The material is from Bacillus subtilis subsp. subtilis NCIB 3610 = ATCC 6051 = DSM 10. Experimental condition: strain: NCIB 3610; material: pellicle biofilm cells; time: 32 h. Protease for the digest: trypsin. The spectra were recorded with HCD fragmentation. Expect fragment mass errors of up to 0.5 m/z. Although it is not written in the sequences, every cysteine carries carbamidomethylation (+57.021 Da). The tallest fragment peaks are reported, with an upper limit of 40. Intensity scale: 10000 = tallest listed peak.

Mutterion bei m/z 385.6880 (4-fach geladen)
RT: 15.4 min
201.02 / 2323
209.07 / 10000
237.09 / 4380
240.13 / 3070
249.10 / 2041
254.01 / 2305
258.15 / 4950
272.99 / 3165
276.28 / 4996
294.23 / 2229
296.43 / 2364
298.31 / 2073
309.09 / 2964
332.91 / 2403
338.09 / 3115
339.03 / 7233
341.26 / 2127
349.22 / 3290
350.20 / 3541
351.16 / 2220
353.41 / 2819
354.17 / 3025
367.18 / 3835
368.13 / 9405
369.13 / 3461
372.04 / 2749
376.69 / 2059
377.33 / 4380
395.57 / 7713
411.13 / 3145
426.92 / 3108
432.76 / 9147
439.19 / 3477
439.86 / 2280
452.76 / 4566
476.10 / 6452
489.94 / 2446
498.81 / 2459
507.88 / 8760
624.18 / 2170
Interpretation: EPEAVHSADKAEEK - confident
PTMs: none
Precursor error: +1.1 ppm
Share of listed intensity explained: 25%
Cleavages seen: 6 of 13
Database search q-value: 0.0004
From protein: Spore coat protein O (cotO, O31622)
Neutral mass: 1538.723 Da
Stretches of unproven order: E1-A4, S7-A8, D9-K10, A11-E12, E13-K14
Labelled peaks:
276.28 → y2
372.04 → y10+++
395.57 → y7++ or y11+++
411.13 → b8++
439.19 → y8++
476.10 → y4
498.81 → y9-H2O++
507.88 → y9++